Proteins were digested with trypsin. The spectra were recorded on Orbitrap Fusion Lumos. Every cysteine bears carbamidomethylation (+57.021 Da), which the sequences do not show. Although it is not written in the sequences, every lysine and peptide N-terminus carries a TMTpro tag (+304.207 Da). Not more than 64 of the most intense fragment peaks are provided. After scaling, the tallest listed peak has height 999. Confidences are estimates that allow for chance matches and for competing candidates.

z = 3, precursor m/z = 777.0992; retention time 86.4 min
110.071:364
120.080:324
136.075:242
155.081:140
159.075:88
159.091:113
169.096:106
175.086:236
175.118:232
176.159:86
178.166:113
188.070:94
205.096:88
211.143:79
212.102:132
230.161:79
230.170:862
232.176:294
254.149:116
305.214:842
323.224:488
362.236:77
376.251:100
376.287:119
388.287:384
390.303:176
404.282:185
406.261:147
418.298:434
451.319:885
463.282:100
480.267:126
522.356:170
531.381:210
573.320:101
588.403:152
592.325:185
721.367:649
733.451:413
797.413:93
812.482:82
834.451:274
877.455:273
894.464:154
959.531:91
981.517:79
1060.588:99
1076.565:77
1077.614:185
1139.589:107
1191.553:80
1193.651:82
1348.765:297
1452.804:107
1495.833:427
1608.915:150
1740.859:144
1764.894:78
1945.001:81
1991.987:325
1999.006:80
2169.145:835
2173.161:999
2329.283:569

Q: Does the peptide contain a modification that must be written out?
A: No modification to report.

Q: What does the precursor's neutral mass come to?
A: Using (m/z − 1.00728) × 3, the mass is 2328.276 Da.

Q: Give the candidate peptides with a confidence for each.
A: TGEEIFGTIGMRPNAK - confident, 99%

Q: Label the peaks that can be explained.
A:
m/z 451.32: y1
m/z 305.21: cleaved tag
m/z 721.37: b4
m/z 2329.28: precursor
m/z 1495.83: y11
m/z 733.45: y4
m/z 120.08: imm. F
m/z 1348.77: y10
m/z 834.45: b5
m/z 1077.61: y7
m/z 592.33: b3
m/z 522.36: y2
m/z 1608.92: y12
m/z 406.26: b1
m/z 1139.59: b8
m/z 463.28: b2
m/z 1060.59: y7-NH3
m/z 981.52: b6

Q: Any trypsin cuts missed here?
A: Count: 0.

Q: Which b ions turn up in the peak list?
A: b1, b2, b3, b4, b5, b6 and b8.

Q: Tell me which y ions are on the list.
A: y1, y2, y4, y7, y10, y11 and y12.

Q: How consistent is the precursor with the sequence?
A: Compared with the calculated m/z (777.0992), the error amounts to 0.0 ppm.